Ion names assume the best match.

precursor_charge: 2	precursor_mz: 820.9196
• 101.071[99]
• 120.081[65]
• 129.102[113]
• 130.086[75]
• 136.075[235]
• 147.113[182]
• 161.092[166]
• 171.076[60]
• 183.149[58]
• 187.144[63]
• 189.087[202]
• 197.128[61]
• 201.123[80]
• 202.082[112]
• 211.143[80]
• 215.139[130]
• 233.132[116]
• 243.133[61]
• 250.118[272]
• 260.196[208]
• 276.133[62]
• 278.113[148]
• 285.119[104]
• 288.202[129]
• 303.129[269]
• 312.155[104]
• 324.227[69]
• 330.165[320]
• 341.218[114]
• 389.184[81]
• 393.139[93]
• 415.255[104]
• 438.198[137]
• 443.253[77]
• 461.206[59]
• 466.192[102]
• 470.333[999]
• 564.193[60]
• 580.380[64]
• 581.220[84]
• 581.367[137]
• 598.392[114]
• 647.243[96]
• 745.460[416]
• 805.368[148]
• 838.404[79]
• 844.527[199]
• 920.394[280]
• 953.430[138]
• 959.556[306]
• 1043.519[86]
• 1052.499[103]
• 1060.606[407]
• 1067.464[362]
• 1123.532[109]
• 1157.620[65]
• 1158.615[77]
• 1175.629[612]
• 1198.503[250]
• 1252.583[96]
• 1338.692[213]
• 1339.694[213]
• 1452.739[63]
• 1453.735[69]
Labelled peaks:
ion	m/z
immonium Q	101.071
immonium F	120.081
y1-18	129.102
y1-17	130.086
immonium Y	136.075
y1	147.113
a2	161.092
b2-18	171.076
int PI-28	183.149
b2	189.087
int SN	202.082
int PI	211.143
int NY-28	250.118
y2	260.196
int FQ	276.133
int NY	278.113
b3-18	285.119
b3	303.129
int PIL	324.227
int NYD	393.139
a4	438.198
b4	466.192
y4	470.333
b5-17	564.193
b5	581.220
y5-17	581.367
y5	598.392
y6	745.460
y7	844.527
y8	959.556
y9	1060.606
y10-18	1157.620
y10-18 M+1	1158.615
y10	1175.629
y11	1338.692
y11 M+1	1339.694
y12	1452.739
y12 M+1	1453.735
Ranked matches:
#1 TSNYDTDVFQPILK	0.80
#2 TSNYDTDVFQPIIK	0.10
The sequence fits with Ile and with Leu.
Neutral mass: 1639.825 Da

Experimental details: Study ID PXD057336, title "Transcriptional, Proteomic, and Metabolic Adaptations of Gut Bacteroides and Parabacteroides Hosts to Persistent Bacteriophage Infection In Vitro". The digestion used trypsin. Instrument: Orbitrap Exploris 480 (fragmentation by HCD).